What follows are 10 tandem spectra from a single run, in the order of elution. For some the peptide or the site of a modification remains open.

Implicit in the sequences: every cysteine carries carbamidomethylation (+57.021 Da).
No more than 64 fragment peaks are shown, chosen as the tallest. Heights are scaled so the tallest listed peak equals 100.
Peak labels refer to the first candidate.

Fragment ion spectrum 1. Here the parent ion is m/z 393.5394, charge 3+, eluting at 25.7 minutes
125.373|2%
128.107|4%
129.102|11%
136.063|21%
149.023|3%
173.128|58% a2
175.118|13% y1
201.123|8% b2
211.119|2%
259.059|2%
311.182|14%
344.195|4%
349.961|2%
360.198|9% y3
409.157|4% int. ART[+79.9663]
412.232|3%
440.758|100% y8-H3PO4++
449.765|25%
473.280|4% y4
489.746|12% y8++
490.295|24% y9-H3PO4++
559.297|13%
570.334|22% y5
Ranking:
1) TVART[+79.9663]PLGQR (near certain)
Calculated mass: 1177.5969 Da; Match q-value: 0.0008; Precursor neutral mass: 1177.596 Da; Order not fixed by the main ion series: T1-V2, A3-T5, G8-Q9

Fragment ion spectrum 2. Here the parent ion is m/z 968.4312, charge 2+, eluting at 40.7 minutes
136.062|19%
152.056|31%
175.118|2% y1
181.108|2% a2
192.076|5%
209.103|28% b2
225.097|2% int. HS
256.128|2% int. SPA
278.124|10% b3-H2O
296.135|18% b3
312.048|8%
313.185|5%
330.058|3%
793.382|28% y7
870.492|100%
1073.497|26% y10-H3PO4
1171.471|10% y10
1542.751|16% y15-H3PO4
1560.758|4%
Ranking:
1) AHSPASTLPNS[+79.9663]PGSTFER (very likely)
Calculated mass: 1934.8524 Da; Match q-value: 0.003; Precursor neutral mass: 1934.848 Da; Order not fixed by the main ion series: A1-H2, P4-L8, P9-S11, P12-E17

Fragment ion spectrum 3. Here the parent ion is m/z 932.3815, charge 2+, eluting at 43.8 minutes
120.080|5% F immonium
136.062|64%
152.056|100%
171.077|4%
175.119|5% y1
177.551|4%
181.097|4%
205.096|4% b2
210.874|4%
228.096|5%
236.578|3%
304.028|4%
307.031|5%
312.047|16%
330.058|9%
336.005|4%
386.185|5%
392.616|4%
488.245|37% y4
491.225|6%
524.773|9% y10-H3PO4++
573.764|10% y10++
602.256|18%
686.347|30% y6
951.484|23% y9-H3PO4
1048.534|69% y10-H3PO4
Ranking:
1) FGSTGST[+79.9663]PPVS[+79.9663]PTPSER (long shot)
2) FGS[+79.9663]TGSTPPVS[+79.9663]PTPSER (long shot)
3) FGSTGS[+79.9663]TPPVS[+79.9663]PTPSER (long shot)
4) FGST[+79.9663]GSTPPVS[+79.9663]PTPSER (long shot)
Precursor neutral mass: 1862.748 Da

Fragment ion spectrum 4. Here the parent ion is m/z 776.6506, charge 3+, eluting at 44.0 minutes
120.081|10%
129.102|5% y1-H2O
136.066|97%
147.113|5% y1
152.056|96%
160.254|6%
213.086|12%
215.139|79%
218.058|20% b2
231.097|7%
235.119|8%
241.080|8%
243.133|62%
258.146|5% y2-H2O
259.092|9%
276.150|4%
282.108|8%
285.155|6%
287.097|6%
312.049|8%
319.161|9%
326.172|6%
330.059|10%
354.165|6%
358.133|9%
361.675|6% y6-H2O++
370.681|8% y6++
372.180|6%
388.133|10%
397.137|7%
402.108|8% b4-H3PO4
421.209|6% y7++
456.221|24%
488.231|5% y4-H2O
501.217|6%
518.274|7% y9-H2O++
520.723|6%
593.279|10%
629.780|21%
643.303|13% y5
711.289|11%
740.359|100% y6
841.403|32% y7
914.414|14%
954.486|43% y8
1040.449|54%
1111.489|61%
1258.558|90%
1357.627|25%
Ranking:
1) GCDS[+79.9663]PDPDTSYVLTPHTEEK (toss-up)
2) GCDSPDPDTS[+79.9663]YVLTPHTEEK (long shot)
3) GCDSPDPDTSY[+79.9663]VLTPHTEEK (long shot)
4) GCDSPDPDT[+79.9663]SYVLTPHTEEK (long shot)
Precursor neutral mass: 2326.930 Da

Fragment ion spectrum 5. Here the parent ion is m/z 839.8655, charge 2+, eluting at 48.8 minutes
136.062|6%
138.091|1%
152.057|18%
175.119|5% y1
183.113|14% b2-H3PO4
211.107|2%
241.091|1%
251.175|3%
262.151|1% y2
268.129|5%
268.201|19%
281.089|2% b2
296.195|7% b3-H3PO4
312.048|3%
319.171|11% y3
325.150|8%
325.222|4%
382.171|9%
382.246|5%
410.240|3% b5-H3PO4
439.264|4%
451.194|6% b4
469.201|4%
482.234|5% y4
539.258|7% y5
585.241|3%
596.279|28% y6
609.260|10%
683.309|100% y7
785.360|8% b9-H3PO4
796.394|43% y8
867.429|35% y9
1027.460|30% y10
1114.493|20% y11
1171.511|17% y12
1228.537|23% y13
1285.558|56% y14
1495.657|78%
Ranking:
1) IS[+79.9663]IGGGSCAISGGYGSR (near certain)
Calculated mass: 1677.7182 Da; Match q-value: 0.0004; Precursor neutral mass: 1677.716 Da; Order not fixed by the main ion series: I1-S2

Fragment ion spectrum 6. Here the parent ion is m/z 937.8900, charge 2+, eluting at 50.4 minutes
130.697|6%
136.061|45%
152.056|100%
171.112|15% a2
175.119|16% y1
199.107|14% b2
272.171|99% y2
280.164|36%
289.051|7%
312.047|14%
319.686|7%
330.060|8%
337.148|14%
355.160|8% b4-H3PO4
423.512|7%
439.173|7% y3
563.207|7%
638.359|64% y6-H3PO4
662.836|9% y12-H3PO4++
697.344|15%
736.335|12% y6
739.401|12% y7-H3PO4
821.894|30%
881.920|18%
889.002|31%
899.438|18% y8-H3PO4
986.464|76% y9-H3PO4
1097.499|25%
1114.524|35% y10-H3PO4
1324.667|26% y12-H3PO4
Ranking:
1) TPSS[+79.9663]PLQSCTPSLS[+79.9663]PR (likely)
2) TPS[+79.9663]SPLQSCTPSLS[+79.9663]PR (long shot)
Precursor neutral mass: 1873.765 Da

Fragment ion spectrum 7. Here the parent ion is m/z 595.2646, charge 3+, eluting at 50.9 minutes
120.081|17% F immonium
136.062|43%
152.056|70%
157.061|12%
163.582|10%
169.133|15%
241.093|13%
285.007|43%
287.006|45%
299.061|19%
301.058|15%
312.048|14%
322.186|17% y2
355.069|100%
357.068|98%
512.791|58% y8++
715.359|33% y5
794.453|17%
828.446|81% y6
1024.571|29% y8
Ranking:
1) S[+79.9663]DSFENPVLQQHFR (toss-up)
2) SDS[+79.9663]FENPVLQQHFR (toss-up)
Precursor neutral mass: 1782.772 Da

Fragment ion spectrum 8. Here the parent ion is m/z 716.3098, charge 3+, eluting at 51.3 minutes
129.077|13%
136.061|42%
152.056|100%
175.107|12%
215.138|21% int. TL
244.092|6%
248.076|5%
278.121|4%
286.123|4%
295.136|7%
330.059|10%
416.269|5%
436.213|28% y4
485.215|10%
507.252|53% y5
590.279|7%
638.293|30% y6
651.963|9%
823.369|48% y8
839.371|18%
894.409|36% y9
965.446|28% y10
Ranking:
1) AM[+15.9949]TLS[+79.9663]PQEEVAAGQMASSSR (likely)
2) AM[+15.9949]T[+79.9663]LSPQEEVAAGQMASSSR (long shot)
Precursor neutral mass: 2145.908 Da

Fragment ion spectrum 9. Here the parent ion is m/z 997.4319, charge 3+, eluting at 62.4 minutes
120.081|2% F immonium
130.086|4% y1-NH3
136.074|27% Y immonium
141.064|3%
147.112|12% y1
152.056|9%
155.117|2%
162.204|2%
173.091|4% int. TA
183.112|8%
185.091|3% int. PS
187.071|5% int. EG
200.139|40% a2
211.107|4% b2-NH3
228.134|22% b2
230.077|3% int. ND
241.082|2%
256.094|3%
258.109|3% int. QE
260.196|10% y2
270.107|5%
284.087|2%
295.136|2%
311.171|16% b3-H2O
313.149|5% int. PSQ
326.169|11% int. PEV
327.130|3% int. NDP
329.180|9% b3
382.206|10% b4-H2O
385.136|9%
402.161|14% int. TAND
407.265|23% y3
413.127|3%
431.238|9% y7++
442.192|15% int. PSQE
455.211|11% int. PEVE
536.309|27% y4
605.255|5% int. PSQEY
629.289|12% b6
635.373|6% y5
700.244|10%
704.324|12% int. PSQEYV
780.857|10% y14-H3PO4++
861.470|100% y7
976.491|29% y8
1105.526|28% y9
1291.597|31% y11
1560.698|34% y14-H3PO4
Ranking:
1) NLTANDPSQEYVAS[+79.9663]EGEEDPEVEFLK (very likely)
Calculated mass: 2989.2754 Da; Precursor neutral mass: 2989.274 Da; Order not fixed by the main ion series: N1-L2, A4-D6, P7-E15, G16-E17, P20-E21

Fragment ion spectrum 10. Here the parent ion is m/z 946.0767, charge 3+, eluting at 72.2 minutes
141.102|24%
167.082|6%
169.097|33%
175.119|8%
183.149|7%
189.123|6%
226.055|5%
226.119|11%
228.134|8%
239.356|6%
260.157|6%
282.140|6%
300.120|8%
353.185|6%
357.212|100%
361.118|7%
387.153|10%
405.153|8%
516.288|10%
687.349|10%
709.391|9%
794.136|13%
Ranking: unidentified
Precursor neutral mass: 2835.208 Da

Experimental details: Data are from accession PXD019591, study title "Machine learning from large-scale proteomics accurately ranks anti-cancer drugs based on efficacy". The sample was obtained from Homo sapiens. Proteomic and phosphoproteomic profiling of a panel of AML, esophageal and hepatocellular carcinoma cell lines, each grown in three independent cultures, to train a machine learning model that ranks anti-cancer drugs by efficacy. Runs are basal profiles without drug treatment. Recorded for this sample: material: cancer cell line. For digestion, trypsin was used. Acquisition instrument: Q Exactive Plus.